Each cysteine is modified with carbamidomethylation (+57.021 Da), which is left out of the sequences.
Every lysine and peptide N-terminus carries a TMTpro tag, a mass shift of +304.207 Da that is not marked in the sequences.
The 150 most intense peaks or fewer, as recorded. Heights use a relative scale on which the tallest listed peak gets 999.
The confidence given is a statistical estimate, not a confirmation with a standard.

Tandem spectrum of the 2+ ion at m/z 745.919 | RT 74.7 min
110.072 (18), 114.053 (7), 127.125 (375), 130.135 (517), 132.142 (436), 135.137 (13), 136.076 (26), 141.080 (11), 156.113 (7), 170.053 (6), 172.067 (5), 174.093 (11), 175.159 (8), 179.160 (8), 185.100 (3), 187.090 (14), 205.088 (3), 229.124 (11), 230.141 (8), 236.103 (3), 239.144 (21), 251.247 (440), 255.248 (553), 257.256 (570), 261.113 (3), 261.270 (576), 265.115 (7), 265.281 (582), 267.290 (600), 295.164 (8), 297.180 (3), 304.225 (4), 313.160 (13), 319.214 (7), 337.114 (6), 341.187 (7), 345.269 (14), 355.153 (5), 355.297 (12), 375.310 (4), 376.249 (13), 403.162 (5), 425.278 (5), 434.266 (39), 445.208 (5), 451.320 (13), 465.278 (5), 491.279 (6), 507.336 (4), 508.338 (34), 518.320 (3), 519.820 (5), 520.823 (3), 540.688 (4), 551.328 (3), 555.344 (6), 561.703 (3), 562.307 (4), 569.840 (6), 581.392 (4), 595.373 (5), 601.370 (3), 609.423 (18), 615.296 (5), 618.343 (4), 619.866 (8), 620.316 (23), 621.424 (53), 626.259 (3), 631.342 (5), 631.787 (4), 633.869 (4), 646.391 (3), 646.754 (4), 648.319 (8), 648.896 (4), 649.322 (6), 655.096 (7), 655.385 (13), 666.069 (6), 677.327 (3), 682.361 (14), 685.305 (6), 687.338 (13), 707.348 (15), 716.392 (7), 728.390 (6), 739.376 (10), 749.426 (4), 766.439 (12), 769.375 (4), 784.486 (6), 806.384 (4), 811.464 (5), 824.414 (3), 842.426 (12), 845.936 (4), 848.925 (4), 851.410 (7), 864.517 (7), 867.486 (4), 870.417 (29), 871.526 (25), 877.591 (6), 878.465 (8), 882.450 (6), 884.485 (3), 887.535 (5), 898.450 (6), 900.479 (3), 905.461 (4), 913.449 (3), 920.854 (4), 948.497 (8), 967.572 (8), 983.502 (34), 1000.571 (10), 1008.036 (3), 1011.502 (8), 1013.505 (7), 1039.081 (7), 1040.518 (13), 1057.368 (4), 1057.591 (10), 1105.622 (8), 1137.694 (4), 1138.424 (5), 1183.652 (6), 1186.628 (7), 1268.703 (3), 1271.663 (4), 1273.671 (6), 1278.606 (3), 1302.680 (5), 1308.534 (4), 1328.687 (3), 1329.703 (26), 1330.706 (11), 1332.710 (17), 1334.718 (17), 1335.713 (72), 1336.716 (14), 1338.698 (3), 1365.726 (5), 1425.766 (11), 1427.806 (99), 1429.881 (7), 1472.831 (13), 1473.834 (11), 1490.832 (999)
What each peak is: 451.32: y1; 508.34: y2; 621.42: y3; 784.49: y4; 871.53: y5; 1000.57: y6; 1057.59: y7; 491.28: b2; 620.32: b3; 707.35: b4; 870.42: b5; 983.50: b6; 1040.52: b7; 842.43: a5; 1490.83: precursor; 136.08: imm Y; 127.13: reporter; 130.14: reporter; 132.14: reporter
Putative peptide: EGESYIGK
Confidence: fairly confident, 90%
Mods: only the fixed ones
Molecular formula: C54[13C]14H109N11[15N]4O21
Intensity explained: 38%
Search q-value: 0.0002
Measured neutral mass: 1489.823 Da
Residues the ladder does not order: none

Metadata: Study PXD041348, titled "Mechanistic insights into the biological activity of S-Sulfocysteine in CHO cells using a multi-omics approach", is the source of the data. Organism(s): Cricetulus griseus. Recorded for this sample: run type: fraction series; strain: CHO-K1 GS; material: cells; extract: tryptic peptides, high pH reversed-phase fraction; fraction: fraction 2. The proteins had been digested by trypsin. Acquired on timsTOF Pro.